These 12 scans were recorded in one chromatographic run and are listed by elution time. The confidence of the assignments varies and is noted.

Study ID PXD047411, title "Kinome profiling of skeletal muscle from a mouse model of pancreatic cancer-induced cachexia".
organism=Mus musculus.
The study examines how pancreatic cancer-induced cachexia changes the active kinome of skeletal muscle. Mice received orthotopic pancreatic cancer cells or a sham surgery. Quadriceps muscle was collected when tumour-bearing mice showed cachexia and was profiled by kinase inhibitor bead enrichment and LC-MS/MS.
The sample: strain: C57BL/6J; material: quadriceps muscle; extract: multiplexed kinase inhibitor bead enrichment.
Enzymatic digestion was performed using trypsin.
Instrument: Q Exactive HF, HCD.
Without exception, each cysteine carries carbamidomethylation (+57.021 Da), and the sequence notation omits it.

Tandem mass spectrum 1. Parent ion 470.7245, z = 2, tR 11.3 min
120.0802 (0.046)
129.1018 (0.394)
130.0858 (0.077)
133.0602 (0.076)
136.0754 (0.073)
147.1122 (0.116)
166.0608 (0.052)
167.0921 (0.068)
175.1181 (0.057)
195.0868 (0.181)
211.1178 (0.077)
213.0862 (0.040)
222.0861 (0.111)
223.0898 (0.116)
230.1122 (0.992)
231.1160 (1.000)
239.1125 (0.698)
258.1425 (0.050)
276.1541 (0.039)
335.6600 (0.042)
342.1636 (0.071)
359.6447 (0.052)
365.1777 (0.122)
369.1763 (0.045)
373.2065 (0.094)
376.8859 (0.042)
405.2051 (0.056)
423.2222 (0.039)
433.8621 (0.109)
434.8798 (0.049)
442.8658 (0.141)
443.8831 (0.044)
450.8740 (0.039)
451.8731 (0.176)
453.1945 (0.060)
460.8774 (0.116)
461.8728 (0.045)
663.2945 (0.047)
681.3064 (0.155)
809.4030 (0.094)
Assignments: 129.1018 is y1-18, 681.3064 is y5, 147.1122 is y1, 809.4030 is y6, 130.0858 is y1-17, 405.2051 is y6(2+), 258.1425 is y2-18, 663.2945 is y5-18, 120.0802 is immonium F, 423.2222 is y3, 276.1541 is y2
Ranked matches:
1) MKEEFEK (highly likely)
Formula: C41H65N9O14S; Species: Mus musculus; Measured neutral mass: 939.434 Da

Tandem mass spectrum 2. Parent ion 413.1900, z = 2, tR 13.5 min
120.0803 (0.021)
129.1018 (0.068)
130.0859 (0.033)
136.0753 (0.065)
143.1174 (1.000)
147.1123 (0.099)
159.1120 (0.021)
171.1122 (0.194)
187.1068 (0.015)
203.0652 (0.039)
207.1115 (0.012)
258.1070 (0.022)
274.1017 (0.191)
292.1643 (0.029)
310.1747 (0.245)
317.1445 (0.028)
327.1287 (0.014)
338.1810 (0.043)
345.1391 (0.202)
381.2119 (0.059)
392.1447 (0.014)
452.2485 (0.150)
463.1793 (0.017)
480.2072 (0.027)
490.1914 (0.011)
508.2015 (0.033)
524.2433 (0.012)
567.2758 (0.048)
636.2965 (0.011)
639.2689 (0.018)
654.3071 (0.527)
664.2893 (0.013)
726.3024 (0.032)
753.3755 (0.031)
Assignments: 136.0753 is immonium Y, 338.1810 is y2, 726.3024 is y6, 159.1120 is a2, 639.2689 is y5, 187.1068 is b2, 524.2433 is y4
Ranked matches:
1) VSDADYR (more likely than not)
Measured neutral mass: 824.365 Da

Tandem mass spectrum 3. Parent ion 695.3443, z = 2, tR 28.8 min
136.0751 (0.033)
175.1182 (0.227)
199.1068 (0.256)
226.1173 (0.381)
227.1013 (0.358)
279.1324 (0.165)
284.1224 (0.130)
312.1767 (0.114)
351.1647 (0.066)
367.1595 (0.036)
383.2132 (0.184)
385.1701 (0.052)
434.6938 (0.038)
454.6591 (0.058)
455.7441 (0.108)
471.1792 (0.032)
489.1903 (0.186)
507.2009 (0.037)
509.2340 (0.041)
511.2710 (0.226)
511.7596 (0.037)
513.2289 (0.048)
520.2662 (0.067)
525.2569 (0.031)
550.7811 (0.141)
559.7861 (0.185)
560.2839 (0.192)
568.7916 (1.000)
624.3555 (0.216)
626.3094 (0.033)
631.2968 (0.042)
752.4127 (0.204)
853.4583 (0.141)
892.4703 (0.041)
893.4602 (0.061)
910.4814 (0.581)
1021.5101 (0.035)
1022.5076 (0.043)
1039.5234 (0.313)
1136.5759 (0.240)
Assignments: 568.7916 is y10(2+), 910.4814 is y8, 226.1173 is a3, 227.1013 is PE internal, 1039.5234 is y9, 199.1068 is PE-28 internal, 1136.5759 is y10, 175.1182 is y1, 511.2710 is y4, 624.3555 is y5, 752.4127 is y6, 560.2839 is y10-17(2+), 559.7861 is y10-18(2+), 383.2132 is y3, 853.4583 is y7, 284.1224 is PEG internal, 312.1767 is y2, 455.7441 is y8(2+), 520.2662 is y9(2+), 351.1647 is b4, 893.4602 is y8-17, 385.1701 is PEGT internal, 513.2289 is PEGTQ internal, 1022.5076 is y9-18 13C, 892.4703 is y8-18, 1021.5101 is y9-18, 626.3094 is PEGTQL internal
Ranked matches:
1) D(-h2o)GVPEGTQLQAHR (highly likely)
Formula: C58H92N20O20; Species: Mus musculus; Measured neutral mass: 1388.674 Da

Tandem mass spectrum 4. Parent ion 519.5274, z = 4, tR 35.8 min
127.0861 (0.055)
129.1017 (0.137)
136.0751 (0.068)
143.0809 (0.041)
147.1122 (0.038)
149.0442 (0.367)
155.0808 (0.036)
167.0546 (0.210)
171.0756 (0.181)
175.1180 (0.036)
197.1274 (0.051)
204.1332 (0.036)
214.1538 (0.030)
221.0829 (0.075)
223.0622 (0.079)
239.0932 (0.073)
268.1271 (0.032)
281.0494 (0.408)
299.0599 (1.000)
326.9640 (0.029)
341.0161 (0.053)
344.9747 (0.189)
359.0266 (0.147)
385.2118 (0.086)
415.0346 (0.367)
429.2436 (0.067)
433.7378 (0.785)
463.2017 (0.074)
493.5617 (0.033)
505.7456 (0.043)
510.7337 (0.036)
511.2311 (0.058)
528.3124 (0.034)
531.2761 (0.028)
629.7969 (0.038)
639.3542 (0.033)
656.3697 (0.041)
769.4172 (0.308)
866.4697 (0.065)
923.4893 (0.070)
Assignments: none
Ranked matches: unknown
Measured neutral mass: 2074.080 Da

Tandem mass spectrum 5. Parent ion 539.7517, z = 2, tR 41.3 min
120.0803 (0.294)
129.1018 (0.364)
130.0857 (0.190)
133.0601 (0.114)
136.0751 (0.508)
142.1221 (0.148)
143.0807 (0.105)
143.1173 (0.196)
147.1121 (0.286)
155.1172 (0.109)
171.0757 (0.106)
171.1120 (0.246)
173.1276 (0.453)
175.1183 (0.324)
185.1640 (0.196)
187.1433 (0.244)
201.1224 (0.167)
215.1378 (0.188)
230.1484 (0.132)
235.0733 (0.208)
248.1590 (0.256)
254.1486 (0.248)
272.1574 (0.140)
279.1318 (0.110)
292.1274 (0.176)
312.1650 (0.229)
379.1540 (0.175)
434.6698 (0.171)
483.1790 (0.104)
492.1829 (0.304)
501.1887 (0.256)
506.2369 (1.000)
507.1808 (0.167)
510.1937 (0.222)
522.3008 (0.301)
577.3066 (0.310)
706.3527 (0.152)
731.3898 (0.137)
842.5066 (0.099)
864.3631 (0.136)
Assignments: 136.0751 is immonium Y, 254.1486 is b3-18, 187.1433 is a2, 215.1378 is b2, 272.1574 is b3, 864.3631 is y8, 133.0601 is y1
Ranked matches:
1) LTGAVM(ox)HYGN (less likely)
Measured neutral mass: 1077.489 Da

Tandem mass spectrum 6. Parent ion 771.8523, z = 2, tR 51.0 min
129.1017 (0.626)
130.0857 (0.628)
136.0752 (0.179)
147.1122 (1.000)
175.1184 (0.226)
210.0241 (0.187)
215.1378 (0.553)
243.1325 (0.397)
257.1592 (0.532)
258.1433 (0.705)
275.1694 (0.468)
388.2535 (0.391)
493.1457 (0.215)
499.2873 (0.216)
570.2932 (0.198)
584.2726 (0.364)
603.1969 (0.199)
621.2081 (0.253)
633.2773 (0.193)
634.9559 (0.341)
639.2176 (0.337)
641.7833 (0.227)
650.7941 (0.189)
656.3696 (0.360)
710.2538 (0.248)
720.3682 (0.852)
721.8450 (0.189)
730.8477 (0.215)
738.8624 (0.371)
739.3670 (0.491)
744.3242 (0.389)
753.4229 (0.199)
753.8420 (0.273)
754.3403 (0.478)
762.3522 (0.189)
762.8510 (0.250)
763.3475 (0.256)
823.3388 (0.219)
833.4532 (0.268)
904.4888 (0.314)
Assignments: 147.1122 is y1, 720.3682 is y6, 258.1433 is y2-17, 130.0857 is y1-17, 129.1017 is y1-18, 215.1378 is a2, 257.1592 is y2-18, 275.1694 is y2, 243.1325 is b2, 388.2535 is y3, 584.2726 is y10-18(2+), 656.3696 is y6-64, 639.2176 is b5, 904.4888 is y8, 833.4532 is y7, 763.3475 is p-18(2+) 13C, 621.2081 is b5-18, 762.8510 is p-18(2+), 710.2538 is b6, 641.7833 is y11-18(2+), 823.3388 is b7, 499.2873 is y4-17, 493.1457 is b4-18, 650.7941 is y11(2+)
Ranked matches:
1) IEDEQALGM(ox)QLQK + an aluminium ion in place of three protons (+23.958 Da) (site open) (highly likely)
Measured neutral mass: 1541.690 Da

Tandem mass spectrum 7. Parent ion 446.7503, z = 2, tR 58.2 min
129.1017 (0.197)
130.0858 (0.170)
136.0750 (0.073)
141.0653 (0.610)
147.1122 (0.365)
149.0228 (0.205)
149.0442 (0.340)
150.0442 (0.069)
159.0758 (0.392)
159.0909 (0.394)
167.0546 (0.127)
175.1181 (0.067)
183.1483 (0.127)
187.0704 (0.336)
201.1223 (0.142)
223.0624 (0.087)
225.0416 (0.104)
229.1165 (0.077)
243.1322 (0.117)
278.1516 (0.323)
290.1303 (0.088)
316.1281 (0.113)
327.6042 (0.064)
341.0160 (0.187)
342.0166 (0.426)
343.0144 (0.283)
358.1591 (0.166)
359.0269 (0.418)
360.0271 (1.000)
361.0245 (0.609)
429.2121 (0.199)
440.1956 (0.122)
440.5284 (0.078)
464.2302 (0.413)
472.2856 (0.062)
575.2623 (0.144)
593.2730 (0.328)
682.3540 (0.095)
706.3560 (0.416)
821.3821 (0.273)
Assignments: 159.0909 is immonium W, 147.1122 is y1, 129.1017 is y1-18, 130.0858 is y1-17, 183.1483 is a2, 682.3540 is y5, 136.0750 is immonium Y
Ranked matches:
1) PIVSWYK (less likely)
Measured neutral mass: 891.486 Da

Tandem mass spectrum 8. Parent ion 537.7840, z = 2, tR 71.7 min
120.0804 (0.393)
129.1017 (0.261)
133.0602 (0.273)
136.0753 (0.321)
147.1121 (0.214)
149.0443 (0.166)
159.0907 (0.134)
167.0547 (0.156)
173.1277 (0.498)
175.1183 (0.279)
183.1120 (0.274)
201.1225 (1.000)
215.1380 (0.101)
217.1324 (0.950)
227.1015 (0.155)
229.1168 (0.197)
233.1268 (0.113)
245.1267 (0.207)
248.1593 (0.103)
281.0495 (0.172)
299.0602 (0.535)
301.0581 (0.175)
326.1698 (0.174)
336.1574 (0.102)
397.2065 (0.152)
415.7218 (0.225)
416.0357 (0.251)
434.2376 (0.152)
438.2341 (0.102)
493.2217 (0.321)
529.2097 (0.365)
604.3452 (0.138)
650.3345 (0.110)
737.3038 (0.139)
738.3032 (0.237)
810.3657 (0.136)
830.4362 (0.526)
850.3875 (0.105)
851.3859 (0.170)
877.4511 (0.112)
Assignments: 217.1324 is a2, 830.4362 is y7, 120.0804 is immonium F, 129.1017 is y1-18, 415.7218 is y7(2+), 147.1121 is y1, 245.1267 is b2, 326.1698 is PEV internal, 397.2065 is PEVA internal, 434.2376 is y3, 604.3452 is y5, 159.0907 is immonium W, 248.1593 is y2
Ranked matches:
1) PFPEVAWTK (almost certain)
Formula: C53H75N11O13; Species: Mus musculus; Measured neutral mass: 1073.553 Da

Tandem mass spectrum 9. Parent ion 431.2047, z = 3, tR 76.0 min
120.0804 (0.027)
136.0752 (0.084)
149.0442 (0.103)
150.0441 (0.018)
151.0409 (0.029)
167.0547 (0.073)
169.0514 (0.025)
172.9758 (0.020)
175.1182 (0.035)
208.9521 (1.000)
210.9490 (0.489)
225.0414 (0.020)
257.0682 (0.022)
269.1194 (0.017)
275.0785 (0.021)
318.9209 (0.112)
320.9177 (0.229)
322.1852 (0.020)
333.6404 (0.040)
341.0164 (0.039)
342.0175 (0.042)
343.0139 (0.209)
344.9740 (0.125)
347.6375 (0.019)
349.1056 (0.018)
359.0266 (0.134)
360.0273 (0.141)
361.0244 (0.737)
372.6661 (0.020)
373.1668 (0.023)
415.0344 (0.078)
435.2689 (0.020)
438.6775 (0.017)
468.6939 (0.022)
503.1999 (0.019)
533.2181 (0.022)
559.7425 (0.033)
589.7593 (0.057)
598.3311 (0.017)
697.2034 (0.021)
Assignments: 136.0752 is immonium Y, 589.7593 is y9(2+), 175.1182 is y1, 120.0804 is immonium F, 533.2181 is y8(2+), 468.6939 is y7(2+), 435.2689 is y3, 322.1852 is y2, 598.3311 is y4
Ranked matches:
1) LIEGNEYIFR plus a potassium ion in place of a proton (+37.956 Da), site not determined (less likely)
2) LLEGNEYIFR and a potassium ion in place of a proton (+37.956 Da), position not fixed by the fragments (less likely)
Mass alone cannot separate the I and L versions.
Measured neutral mass: 1290.592 Da

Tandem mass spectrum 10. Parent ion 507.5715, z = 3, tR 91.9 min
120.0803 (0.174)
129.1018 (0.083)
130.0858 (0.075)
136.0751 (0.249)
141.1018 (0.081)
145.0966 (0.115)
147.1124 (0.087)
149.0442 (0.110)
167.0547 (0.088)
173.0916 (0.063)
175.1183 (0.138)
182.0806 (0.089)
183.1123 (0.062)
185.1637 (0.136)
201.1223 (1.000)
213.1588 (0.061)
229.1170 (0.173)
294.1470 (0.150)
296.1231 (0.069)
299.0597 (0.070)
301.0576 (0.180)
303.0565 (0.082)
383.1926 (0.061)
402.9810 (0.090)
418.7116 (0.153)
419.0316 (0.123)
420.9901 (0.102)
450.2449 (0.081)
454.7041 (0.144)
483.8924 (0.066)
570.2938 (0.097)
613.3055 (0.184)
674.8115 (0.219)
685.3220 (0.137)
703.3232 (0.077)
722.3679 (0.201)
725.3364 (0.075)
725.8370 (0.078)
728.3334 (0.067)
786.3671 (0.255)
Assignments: 136.0751 is immonium Y, 674.8115 is y11(2+), 613.3055 is y4, 120.0803 is immonium F, 175.1183 is y1, 145.0966 is a2, 450.2449 is y3, 725.8370 is y12(2+) 13C, 725.3364 is y12(2+), 728.3334 is y5, 483.8924 is y12(3+), 173.0916 is b2
Ranked matches:
1) ATGLIEGLDYQFR, carrying a calcium ion in place of two protons (+37.947 Da) at an undetermined site (highly likely)
Species: Mus musculus; Measured neutral mass: 1519.693 Da

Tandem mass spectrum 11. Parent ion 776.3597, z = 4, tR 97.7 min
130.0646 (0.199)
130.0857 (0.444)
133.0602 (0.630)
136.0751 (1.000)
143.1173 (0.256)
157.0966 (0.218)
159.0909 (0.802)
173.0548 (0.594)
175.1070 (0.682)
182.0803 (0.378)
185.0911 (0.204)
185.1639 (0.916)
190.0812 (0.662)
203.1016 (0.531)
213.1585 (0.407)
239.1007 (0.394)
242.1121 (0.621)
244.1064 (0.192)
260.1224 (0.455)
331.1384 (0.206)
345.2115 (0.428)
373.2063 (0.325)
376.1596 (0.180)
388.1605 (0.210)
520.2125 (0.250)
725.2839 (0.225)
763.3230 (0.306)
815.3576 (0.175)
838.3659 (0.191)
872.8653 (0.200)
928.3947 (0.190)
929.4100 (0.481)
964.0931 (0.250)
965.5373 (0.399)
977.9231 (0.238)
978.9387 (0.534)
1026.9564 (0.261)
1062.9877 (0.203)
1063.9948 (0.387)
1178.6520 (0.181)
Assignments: 136.0751 is immonium Y, 185.1639 is a2, 213.1585 is b2, 1026.9564 is b18(2+), 964.0931 is y25(3+), 725.2839 is y6, 838.3659 is y7
Ranked matches:
1) VLYDAEISQIHQSVTDTNVILSM(ox)DNSR, carrying a calcium ion in place of two protons (+37.947 Da) at an undetermined site (about even)
Measured neutral mass: 3101.410 Da

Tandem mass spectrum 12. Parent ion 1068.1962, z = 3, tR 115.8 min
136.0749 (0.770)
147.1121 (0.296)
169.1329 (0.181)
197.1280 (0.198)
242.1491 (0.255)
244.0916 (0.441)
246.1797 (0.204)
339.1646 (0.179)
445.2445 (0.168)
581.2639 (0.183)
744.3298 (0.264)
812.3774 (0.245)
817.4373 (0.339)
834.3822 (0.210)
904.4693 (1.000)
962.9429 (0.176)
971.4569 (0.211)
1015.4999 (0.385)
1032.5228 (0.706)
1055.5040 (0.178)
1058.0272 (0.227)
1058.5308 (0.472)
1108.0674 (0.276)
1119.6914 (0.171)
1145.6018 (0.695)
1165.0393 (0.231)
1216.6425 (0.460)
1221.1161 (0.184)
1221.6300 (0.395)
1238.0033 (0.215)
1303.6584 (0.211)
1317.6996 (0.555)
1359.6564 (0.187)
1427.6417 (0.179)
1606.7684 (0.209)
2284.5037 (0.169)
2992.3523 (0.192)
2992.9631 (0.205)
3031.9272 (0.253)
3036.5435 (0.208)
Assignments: 904.4693 is y9, 136.0749 is immonium Y, 1032.5228 is y10, 1145.6018 is y11, 1317.6996 is y13, 1058.5308 is y20(2+) 13C, 1216.6425 is y12, 244.0916 is b2, 1015.4999 is y10-17, 817.4373 is y8, 147.1121 is y1, 744.3298 is b6-18, 242.1491 is LQ internal, 1058.0272 is y20(2+), 971.4569 is b8-18, 246.1797 is y2, 197.1280 is PV internal, 1359.6564 is y25(2+), 1221.1161 is y23(2+), 581.2639 is b5-18, 169.1329 is PV-28 internal, 339.1646 is b3-18, 1427.6417 is b12
Ranked matches:
1) ENLQNYNLVTDTPVYVTALQSGINASEVK and a sodium ion in place of a proton (+21.982 Da), position not fixed by the fragments (about even)
Measured neutral mass: 3201.567 Da